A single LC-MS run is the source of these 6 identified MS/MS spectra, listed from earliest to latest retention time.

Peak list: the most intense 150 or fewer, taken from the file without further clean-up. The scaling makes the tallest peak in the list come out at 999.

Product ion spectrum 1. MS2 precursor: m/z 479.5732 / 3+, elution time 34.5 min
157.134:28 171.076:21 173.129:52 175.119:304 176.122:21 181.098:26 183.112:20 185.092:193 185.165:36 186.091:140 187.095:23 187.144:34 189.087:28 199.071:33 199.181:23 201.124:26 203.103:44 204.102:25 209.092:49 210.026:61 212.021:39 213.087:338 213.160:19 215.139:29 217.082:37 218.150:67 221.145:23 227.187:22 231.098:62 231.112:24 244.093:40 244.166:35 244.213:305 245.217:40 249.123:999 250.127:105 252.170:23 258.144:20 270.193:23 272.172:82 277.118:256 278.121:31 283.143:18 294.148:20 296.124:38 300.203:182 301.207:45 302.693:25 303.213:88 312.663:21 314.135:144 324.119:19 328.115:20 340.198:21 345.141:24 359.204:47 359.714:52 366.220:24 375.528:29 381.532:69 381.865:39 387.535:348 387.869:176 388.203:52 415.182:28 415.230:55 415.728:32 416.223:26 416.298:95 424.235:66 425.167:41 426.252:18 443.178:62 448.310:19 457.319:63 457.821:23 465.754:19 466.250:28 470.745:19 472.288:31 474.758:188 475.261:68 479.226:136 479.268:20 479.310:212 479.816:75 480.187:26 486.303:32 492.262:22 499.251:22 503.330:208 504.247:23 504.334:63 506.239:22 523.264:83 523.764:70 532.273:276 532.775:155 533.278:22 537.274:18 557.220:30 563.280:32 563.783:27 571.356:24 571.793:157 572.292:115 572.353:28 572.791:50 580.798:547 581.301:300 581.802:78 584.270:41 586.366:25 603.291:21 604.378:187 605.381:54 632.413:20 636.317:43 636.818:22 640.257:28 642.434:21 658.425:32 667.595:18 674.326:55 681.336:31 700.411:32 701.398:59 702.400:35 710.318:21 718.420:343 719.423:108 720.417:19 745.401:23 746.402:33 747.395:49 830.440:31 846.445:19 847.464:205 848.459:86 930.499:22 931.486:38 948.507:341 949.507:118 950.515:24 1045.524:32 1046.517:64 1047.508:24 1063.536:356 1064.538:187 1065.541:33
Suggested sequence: FEPDTENTSLKR
P(correct): 99%
Also possible: nothing close
Matched intensity: 73%
Bond coverage: 10 of 11
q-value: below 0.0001
Peak annotations: 171.076 -> int TS-H2O, 173.129 -> int SL-CO, 175.119 -> y1, 176.122 -> y1 13C, 183.112 -> int SL-H2O, 185.092 -> int PD-CO, 189.087 -> int TS, 199.071 -> int DT-H2O, 201.124 -> int SL, 203.103 -> int TE-CO, 213.087 -> int PD, 217.082 -> int DT, 231.098 -> int TE, 244.093 -> int EN, 249.123 -> a2, 250.127 -> a2 13C, 252.170 -> y4^2, 277.118 -> b2, 278.121 -> b2 13C, 296.124 -> int PDT-H2O, 302.693 -> y5^2, 303.213 -> y2, 314.135 -> int PDT, 345.141 -> int TEN, 359.714 -> y6^2, 387.535 -> y10^3, 387.869 -> y10^3 13C, 388.203 -> y10^3 13C2, 415.230 -> y7-H2O^2, 415.728 -> y7-H2O^2 13C, 416.298 -> y3, 424.235 -> y7^2, 443.178 -> int EPDT, 465.754 -> y8-H2O^2, 466.250 -> y8-NH3^2, 474.758 -> y8^2, 475.261 -> y8^2 13C, 486.303 -> y4-NH3, 503.330 -> y4, 504.334 -> y4 13C, 523.264 -> y9-H2O^2, 523.764 -> y9-H2O^2 13C, 532.273 -> y9^2, 532.775 -> y9^2 13C, 533.278 -> y9^2 13C2, 557.220 -> int PDTEN, 571.793 -> y10-H2O^2, 572.292 -> y10-H2O^2 13C, 572.791 -> y10-H2O^2 13C2, 580.798 -> y10^2, 581.301 -> y10^2 13C, 581.802 -> y10^2 13C2, 586.366 -> y5-H2O, 604.378 -> y5, 605.381 -> y5 13C, 636.317 -> y11-H2O^2, 636.818 -> y11-H2O^2 13C, 700.411 -> y6-H2O, 701.398 -> y6-NH3, 702.400 -> y6-NH3 13C, 718.420 -> y6, 719.423 -> y6 13C, 830.440 -> y7-NH3, 847.464 -> y7, 930.499 -> y8-H2O, 931.486 -> y8-NH3, 948.507 -> y8, 949.507 -> y8 13C, 950.515 -> y8 13C2, 1045.524 -> y9-H2O, 1046.517 -> y9-NH3, 1063.536 -> y9, 1064.538 -> y9 13C, 1065.541 -> y9 13C2

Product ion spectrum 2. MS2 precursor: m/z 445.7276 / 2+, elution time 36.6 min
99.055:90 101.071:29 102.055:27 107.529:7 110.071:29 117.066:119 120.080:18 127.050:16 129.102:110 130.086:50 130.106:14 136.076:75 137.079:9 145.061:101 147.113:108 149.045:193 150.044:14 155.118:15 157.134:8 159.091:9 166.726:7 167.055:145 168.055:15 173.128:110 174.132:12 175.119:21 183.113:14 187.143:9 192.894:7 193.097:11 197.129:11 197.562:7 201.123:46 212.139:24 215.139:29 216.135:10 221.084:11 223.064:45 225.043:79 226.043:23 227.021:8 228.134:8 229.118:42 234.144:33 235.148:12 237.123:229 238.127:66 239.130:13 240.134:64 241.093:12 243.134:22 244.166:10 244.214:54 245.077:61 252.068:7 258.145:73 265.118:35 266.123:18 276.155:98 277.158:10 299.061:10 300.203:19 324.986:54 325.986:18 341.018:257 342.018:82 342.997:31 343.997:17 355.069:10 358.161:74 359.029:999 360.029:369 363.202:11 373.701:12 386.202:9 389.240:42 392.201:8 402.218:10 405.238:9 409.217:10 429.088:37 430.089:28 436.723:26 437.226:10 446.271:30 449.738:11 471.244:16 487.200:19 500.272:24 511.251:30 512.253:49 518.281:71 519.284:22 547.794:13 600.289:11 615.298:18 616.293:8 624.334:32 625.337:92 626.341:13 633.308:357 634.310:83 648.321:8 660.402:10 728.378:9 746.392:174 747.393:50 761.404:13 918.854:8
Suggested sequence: GSLDEIEK
P(correct): 99%
Also possible: nothing close
Matched intensity: 31%
Bond coverage: 6 of 7
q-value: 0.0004
Peak annotations: 102.055 -> Imm-E, 117.066 -> a2, 127.050 -> b2-H2O, 129.102 -> y1-H2O, 130.086 -> y1-NH3, 130.106 -> y1-H2O 13C, 145.061 -> b2, 147.113 -> y1, 240.134 -> b3-H2O, 258.145 -> b3, 276.155 -> y2, 277.158 -> y2 13C, 358.161 -> int LDE, 373.701 -> y6^2, 389.240 -> y3, 436.723 -> prec-H2O^2, 437.226 -> prec-H2O^2 13C, 471.244 -> int LDEI, 487.200 -> int DEIE, 500.272 -> y4-H2O, 518.281 -> y4, 519.284 -> y4 13C, 615.298 -> b6, 633.308 -> y5, 634.310 -> y5 13C, 728.378 -> y6-H2O, 746.392 -> y6, 747.393 -> y6 13C

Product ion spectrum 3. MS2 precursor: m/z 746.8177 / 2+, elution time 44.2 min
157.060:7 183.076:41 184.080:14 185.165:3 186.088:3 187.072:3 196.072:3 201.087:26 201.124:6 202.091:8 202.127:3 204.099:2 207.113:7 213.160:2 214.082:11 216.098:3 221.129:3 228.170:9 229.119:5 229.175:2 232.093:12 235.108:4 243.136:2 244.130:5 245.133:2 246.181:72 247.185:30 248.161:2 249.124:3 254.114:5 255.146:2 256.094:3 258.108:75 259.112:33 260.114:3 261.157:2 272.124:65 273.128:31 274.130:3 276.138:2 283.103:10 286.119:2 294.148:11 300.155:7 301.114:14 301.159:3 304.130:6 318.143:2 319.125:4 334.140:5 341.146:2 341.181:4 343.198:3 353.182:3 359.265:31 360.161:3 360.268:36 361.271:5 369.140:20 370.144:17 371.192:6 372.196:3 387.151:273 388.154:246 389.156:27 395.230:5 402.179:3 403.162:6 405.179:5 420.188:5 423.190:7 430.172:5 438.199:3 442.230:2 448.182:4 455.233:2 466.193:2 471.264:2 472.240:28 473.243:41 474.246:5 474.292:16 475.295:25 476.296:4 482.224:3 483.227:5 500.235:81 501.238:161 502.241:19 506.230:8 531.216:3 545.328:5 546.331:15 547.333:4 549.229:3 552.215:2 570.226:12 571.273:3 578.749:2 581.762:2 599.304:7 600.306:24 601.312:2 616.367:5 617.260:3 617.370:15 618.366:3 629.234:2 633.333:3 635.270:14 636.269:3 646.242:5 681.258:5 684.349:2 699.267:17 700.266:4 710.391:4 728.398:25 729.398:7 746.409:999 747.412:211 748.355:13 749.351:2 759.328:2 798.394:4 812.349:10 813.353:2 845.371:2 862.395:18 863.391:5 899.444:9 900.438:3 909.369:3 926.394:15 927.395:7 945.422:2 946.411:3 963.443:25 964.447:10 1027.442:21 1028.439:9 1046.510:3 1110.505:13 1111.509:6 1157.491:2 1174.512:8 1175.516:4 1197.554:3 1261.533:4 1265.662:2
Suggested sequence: SGSSFTNLEM(+15.99)EM(+15.99)K
P(correct): 90%
Also possible: nothing close
Matched intensity: 10%
Bond coverage: 9 of 12
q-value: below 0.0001
Peak annotations: 204.099 -> a3, 214.082 -> b3-H2O, 232.093 -> b3, 276.138 -> y2-H2O, 294.148 -> y2, 301.114 -> b4-H2O, 319.125 -> b4, 405.179 -> y3-H2O, 423.190 -> y3, 438.199 -> a5, 448.182 -> b5-H2O, 466.193 -> b5, 506.230 -> y4-CH4SO, 549.229 -> b6-H2O, 552.215 -> y4-H2O, 570.226 -> y4, 578.749 -> y9-H2O^2, 635.270 -> y5-CH4SO, 636.269 -> y5-CH4SO 13C, 681.258 -> y5-H2O, 699.267 -> y5, 700.266 -> y5 13C, 748.355 -> y6-CH4SO, 812.349 -> y6, 813.353 -> y6 13C, 862.395 -> y7-CH4SO, 909.369 -> y7-NH3, 926.394 -> y7, 927.395 -> y7 13C, 963.443 -> y8-CH4SO, 964.447 -> y8-CH4SO 13C, 1027.442 -> y8, 1028.439 -> y8 13C, 1110.505 -> y9-CH4SO, 1111.509 -> y9-CH4SO 13C, 1157.491 -> y9-NH3, 1174.512 -> y9, 1175.516 -> y9 13C, 1261.533 -> y10

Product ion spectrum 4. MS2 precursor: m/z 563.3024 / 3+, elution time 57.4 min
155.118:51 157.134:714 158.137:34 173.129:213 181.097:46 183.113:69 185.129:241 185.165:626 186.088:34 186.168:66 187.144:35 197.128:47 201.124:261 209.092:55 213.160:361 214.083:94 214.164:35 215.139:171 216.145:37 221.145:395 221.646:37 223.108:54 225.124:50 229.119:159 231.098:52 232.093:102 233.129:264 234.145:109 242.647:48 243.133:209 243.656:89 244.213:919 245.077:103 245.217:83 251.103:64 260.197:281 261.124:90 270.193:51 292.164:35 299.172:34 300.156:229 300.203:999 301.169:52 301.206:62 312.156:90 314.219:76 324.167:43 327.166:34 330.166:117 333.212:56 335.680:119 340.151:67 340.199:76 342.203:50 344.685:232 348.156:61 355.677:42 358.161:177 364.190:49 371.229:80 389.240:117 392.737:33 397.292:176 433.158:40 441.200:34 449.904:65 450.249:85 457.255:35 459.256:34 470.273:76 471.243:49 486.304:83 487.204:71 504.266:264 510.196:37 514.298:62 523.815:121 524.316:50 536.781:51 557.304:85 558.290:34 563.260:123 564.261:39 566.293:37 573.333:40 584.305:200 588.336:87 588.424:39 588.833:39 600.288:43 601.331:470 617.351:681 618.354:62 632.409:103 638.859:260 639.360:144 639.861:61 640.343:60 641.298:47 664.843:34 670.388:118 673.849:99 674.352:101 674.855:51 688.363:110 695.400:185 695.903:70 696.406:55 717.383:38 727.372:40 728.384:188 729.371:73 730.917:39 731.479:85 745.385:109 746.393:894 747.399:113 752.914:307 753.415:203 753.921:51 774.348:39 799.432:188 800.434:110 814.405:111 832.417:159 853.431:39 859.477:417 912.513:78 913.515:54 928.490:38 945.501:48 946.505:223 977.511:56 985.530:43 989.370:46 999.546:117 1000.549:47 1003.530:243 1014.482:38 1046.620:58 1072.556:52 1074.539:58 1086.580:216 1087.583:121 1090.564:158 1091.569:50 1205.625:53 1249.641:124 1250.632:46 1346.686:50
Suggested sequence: VLEPYSSIELSHVSK
P(correct): 99%
Also possible: nothing close
Matched intensity: 17%
Bond coverage: 12 of 14
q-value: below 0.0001
Peak annotations: 185.165 -> a2, 186.168 -> a2 13C, 213.160 -> b2, 214.164 -> b2 13C, 234.145 -> y2, 333.212 -> y3, 342.203 -> b3, 470.273 -> y4, 557.304 -> y5, 584.305 -> b5-H2O, 664.843 -> y12-H2O^2, 670.388 -> y6, 673.849 -> y12^2, 674.352 -> y12^2 13C, 674.855 -> y12^2 13C2, 729.371 -> y13-H2O^2, 799.432 -> y7, 800.434 -> y7 13C, 912.513 -> y8, 913.515 -> y8 13C, 999.546 -> y9, 1000.549 -> y9 13C, 1086.580 -> y10, 1087.583 -> y10 13C, 1249.641 -> y11, 1346.686 -> y12

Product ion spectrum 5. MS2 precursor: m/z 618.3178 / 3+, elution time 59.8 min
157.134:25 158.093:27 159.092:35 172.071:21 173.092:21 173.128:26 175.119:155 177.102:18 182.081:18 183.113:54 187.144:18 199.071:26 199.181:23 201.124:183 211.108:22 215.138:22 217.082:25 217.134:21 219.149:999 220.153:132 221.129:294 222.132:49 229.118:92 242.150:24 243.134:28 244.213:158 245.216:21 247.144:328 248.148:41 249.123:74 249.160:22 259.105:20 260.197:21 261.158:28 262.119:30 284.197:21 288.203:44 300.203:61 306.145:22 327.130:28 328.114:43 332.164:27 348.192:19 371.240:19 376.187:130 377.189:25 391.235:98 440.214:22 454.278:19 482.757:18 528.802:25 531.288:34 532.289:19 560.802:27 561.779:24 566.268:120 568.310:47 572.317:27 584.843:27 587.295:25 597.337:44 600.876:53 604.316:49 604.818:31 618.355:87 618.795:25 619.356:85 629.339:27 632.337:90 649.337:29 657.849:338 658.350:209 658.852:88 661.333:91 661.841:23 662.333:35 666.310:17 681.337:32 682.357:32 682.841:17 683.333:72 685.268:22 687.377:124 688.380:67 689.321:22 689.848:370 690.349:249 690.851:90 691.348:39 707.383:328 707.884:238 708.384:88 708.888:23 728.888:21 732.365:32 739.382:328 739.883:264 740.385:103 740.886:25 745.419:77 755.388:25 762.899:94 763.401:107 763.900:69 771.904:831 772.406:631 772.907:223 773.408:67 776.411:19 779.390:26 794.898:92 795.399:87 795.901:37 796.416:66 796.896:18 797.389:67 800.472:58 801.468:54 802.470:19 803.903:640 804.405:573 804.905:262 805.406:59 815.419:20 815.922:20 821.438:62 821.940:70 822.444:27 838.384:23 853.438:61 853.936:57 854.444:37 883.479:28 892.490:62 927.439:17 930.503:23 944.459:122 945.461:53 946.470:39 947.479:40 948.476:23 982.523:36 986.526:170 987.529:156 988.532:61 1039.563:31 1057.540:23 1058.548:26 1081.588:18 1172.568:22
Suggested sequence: FVEVGNSGVFRPEM(+15.99)LR
P(correct): 99%
Also possible: nothing close
Matched intensity: 66%
Bond coverage: 10 of 15
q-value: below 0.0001
Peak annotations: 158.093 -> y1-NH3, 175.119 -> y1, 219.149 -> a2, 220.153 -> a2 13C, 247.144 -> b2, 248.148 -> b2 13C, 259.105 -> int GNS, 288.203 -> y2, 348.192 -> a3, 371.240 -> y3-CH4SO, 376.187 -> b3, 377.189 -> b3 13C, 482.757 -> y7^2, 528.802 -> y9-CH4SO^2, 560.802 -> y9^2, 572.317 -> y10-CH4SO^2, 597.337 -> y5-CH4SO, 604.316 -> y10^2, 604.818 -> y10^2 13C, 657.849 -> y12-CH4SO^2, 658.350 -> y12-CH4SO^2 13C, 658.852 -> y12-CH4SO^2 13C2, 661.333 -> y5, 662.333 -> y5 13C, 681.337 -> y12-NH3^2, 689.848 -> y12^2, 690.349 -> y12^2 13C, 690.851 -> y12^2 13C2, 691.348 -> y12^2 13C3, 707.383 -> y13-CH4SO^2, 707.884 -> y13-CH4SO^2 13C, 708.384 -> y13-CH4SO^2 13C2, 708.888 -> y13-CH4SO^2 13C3, 739.382 -> y13^2, 739.883 -> y13^2 13C, 740.385 -> y13^2 13C2, 740.886 -> y13^2 13C3, 771.904 -> y14-CH4SO^2, 772.406 -> y14-CH4SO^2 13C, 772.907 -> y14-CH4SO^2 13C2, 773.408 -> y14-CH4SO^2 13C3, 794.898 -> y14-H2O^2, 795.399 -> y14-H2O^2 13C, 795.901 -> y14-H2O^2 13C2, 803.903 -> y14^2, 804.405 -> y14^2 13C, 804.905 -> y14^2 13C2, 805.406 -> y14^2 13C3, 821.438 -> y15-CH4SO^2, 821.940 -> y15-CH4SO^2 13C, 822.444 -> y15-CH4SO^2 13C2, 853.438 -> y15^2, 853.936 -> y15^2 13C, 854.444 -> y15^2 13C2, 947.479 -> y7-NH3, 948.476 -> y7-NH3 13C
Looks chimeric with: TFGELGVNEIR (2+, m/z 617.82): 249.123 -> b2, 306.145 -> b3, 531.288 -> y4, 687.377 -> y6, 986.526 -> y9

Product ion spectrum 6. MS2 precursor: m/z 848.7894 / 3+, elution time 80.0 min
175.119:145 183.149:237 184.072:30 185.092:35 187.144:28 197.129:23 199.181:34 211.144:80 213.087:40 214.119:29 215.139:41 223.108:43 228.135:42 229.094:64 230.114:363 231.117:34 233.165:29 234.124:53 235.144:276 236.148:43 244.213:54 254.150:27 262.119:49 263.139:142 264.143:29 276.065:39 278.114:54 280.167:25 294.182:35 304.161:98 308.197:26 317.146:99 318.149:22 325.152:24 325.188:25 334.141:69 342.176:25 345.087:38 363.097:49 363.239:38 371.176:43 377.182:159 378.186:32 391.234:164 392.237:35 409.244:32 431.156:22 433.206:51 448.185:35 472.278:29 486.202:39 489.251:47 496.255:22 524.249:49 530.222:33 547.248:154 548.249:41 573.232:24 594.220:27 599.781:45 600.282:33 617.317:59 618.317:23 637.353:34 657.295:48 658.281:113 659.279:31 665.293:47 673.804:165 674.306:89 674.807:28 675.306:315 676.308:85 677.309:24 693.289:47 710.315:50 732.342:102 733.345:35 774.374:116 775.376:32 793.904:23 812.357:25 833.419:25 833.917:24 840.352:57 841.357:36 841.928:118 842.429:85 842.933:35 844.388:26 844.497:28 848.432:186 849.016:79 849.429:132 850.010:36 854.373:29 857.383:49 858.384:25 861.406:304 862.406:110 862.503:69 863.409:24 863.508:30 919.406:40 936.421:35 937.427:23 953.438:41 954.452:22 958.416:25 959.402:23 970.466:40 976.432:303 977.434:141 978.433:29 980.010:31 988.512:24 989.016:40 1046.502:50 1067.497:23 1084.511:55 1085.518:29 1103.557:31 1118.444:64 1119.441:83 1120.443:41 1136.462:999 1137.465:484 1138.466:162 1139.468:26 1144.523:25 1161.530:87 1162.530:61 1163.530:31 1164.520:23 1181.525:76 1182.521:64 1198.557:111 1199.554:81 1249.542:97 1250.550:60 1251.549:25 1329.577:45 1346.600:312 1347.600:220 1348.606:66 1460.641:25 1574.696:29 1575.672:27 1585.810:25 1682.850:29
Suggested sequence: LTGVTPPPVPPLTIDSNIDQWQR
P(correct): 90%
Also possible: nothing close
Matched intensity: 12%
Bond coverage: 10 of 22
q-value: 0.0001
Peak annotations: 175.119 -> y1, 187.144 -> a2, 197.129 -> b2-H2O, 215.139 -> b2, 254.150 -> b3-H2O, 472.278 -> b5, 617.317 -> y4, 618.317 -> y4 13C, 732.342 -> y5, 733.345 -> y5 13C, 833.419 -> y14-NH3^2, 833.917 -> y14-NH3^2 13C, 841.928 -> y14^2, 842.429 -> y14^2 13C, 842.933 -> y14^2 13C2, 844.497 -> b9-H2O, 862.503 -> b9, 863.508 -> b9 13C, 980.010 -> y17-NH3^2, 988.512 -> y17^2, 989.016 -> y17^2 13C, 1046.502 -> y8, 1161.530 -> y9, 1162.530 -> y9 13C, 1163.530 -> y9 13C2, 1585.810 -> y13, 1682.850 -> y14
Looks chimeric with: VYNFGEFLNNPIC(+57.02)DSVQNEER (3+, m/z 848.72): 263.139 -> b2, 304.161 -> y2, 377.182 -> b3, 433.206 -> y3, 524.249 -> b4, 547.248 -> y4, 675.306 -> y5, 710.315 -> b6, 774.374 -> y6, 857.383 -> b7, 861.406 -> y7, 970.466 -> b8, 976.432 -> y8, 1084.511 -> b9, 1136.462 -> y9, 1198.557 -> b10, 1249.542 -> y10, 1346.600 -> y11, 1460.641 -> y12, 1574.696 -> y13

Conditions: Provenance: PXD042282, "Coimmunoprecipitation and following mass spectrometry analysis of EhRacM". The sample comes from Entamoeba histolytica HM-1:IMSS. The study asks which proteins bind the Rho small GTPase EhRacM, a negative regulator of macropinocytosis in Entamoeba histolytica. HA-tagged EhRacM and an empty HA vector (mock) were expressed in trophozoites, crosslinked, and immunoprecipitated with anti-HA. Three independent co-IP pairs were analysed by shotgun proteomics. Conditions of this sample: strain: HM-1:IMSS; material: trophozoites; genotype: HA-EhRacM overexpression; treatment: DSP crosslinking; medium: BIS medium; extract: anti-HA co-immunoprecipitation eluate. The protein sample was treated with trypsin for digestion. The instrument used was Orbitrap Fusion Lumos.